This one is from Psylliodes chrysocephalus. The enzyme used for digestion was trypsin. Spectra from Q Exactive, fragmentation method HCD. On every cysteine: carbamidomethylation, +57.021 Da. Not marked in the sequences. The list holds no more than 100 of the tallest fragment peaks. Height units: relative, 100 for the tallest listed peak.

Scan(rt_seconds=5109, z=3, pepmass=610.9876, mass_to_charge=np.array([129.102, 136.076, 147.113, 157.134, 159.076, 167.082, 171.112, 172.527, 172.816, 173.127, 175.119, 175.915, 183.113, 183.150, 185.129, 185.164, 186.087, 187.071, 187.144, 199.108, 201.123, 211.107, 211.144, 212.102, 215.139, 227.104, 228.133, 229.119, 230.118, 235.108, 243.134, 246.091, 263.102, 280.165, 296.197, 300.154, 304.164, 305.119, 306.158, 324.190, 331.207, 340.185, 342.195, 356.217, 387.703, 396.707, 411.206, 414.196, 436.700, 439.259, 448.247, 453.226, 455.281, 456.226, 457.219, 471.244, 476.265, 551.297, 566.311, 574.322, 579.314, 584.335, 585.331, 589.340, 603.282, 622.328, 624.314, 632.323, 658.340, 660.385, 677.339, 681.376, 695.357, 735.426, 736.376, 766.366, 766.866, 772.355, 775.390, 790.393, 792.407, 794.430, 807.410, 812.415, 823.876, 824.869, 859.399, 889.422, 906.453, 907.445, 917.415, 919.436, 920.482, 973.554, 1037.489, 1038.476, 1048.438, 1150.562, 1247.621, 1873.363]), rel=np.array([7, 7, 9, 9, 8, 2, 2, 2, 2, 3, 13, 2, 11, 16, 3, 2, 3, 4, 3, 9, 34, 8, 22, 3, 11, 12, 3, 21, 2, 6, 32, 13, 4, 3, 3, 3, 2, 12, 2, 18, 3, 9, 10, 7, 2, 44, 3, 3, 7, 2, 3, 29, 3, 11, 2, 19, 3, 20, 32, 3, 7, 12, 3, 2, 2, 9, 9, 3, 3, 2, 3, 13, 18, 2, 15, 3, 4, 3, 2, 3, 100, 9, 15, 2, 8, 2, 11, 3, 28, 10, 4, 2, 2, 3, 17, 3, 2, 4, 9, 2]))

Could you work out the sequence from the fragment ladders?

The neutral mass of the precursor (m/z 610.9876, 3+) is 1829.941 Da.

For the y series, read from the C-terminus and start from water plus a proton (19.018):
y1 175.119: +156.101 = R
y2 306.158: +131.039 = M
y3 453.226: +147.068 = F
y4 566.311: +113.085 = L/I
y5 695.357: +129.046 = E
y6 792.407: +97.050 = P
y7 906.453: +114.046 = N
y8 1037.489: +131.036 = M
y9 1150.562: +113.073 = L/I
y10 1247.621: +97.059 = P
End of the y ladder to MH+: 583.33 = an open gap

With a proton (1.007) as the starting point, the b ladder from the N-terminus reads:
b2 229.119: +228.112 = a gap that fits D + L/I, or E + V, or M + P (order open)
b4 471.244: +242.125 = a gap that fits E + L/I, or K + N (order open)
b5 584.335: +113.091 = L/I
b6 681.376: +97.041 = P

So far the sequence reads <gap 228.112><gap 242.125>LPLMNPELFMR, with masses in place of the unread parts. Each L may be isoleucine.

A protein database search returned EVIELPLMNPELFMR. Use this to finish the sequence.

- EV: calculated 228.111, observed 228.112
- IE: calculated 242.127, observed 242.125
Whole peptide: calculated 1829.942 Da, measured 1829.941.

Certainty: 99%
Fragment matches: y_1 at 175.119, y_2 at 306.158, y_3 at 453.226, y_4 at 566.311, y_5 at 695.357, y_6 at 792.407, y_6^2 at 396.707, y_7 at 906.453, y_8 at 1037.489, y_9 at 1150.562, y_10 at 1247.621, y_10^2 at 624.314, b_2 at 229.119, b_4 at 471.244, b_5 at 584.335, b_6 at 681.376, y_5-H2O at 677.339, y_6-NH3 at 775.390, y_6-H2O^2 at 387.703, y_7-NH3 at 889.422, y_12-H2O^2 at 736.376, b_2-H2O at 211.107, b_3-H2O at 324.190, a_2 at 201.123, internal LP-CO at 183.150, internal PE-CO at 199.108, internal LP at 211.144, internal NP at 212.102, internal IE-CO at 215.139, internal PE at 227.104, internal IE at 243.134, internal MN at 246.091, internal ELP at 340.185, internal IEL at 356.217, internal PLMN at 456.226